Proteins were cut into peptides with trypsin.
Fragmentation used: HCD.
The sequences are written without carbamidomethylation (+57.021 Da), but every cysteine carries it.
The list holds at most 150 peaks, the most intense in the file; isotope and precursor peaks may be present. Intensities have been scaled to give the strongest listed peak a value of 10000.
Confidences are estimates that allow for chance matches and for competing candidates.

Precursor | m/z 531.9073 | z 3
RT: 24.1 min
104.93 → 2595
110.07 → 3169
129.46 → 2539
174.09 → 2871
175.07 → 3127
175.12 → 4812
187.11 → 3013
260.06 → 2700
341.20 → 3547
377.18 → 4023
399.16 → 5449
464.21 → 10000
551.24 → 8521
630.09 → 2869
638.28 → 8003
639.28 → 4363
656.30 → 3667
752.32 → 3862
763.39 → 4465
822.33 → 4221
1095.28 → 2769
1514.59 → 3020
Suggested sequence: SSSHIGSVSNSSSSDR - almost certain, 99%
PTMs: none
Molecular formula: C60H100N22O29
Error: -1.6 ppm
Share of listed intensity explained: 71%
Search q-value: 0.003
Observed mass: 1592.700 Da
Labelled peaks: 110.07 = immonium H, 175.07 = b2, 175.12 = y1, 187.11 = SV internal, 377.18 = y3, 399.16 = b4, 464.21 = y4, 551.24 = y5, 638.28 = y6, 639.28 = y6 13C, 656.30 = b7, 752.32 = y7, 822.33 = y8-17